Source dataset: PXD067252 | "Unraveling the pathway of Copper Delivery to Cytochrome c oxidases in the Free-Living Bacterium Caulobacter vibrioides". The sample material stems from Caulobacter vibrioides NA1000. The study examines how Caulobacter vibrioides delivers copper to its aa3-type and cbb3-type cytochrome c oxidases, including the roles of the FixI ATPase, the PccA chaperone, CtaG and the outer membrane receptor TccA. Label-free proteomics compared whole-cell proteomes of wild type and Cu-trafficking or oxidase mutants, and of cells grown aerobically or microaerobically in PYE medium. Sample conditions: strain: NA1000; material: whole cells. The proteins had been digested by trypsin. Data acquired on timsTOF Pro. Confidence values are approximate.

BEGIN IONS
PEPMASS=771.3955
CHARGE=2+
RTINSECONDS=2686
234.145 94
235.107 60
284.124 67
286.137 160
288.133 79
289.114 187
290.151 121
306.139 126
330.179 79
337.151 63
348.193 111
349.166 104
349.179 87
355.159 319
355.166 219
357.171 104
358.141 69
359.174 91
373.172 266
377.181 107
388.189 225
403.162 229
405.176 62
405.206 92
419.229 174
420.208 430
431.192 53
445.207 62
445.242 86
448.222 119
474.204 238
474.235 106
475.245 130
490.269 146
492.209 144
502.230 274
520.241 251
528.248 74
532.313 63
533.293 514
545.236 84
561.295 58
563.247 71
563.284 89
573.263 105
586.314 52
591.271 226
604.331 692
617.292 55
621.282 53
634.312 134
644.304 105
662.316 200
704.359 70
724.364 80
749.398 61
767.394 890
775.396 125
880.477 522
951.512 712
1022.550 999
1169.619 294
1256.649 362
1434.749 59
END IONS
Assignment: ADVSFAALYALADSK (99%)
Precursor mass error: -0.6 ppm
Explained intensity: 69%
Bond coverage: 11 of 14
Precursor neutral mass: 1540.776 Da
Annotation: 234.15 (y2), 235.11 (int(SF)), 286.14 (b3), 290.15 (int(FAA)), 348.19 (int(ALY)), 349.17 (y3), 355.16 (b4-H2O), 373.17 (b4), 377.18 (int(SFAA)), 419.23 (int(AALY)), 420.21 (y4), 502.23 (b5-H2O), 520.24 (b5), 533.29 (y5), 563.28 (a6), 573.26 (b6-H2O), 586.31 (y6-H2O), 591.27 (b6), 604.33 (y6), 644.30 (b7-H2O), 662.32 (b7), 767.39 (y7), 775.40 (b8), 880.48 (y8), 951.51 (y9), 1022.55 (y10), 1169.62 (y11), 1256.65 (y12)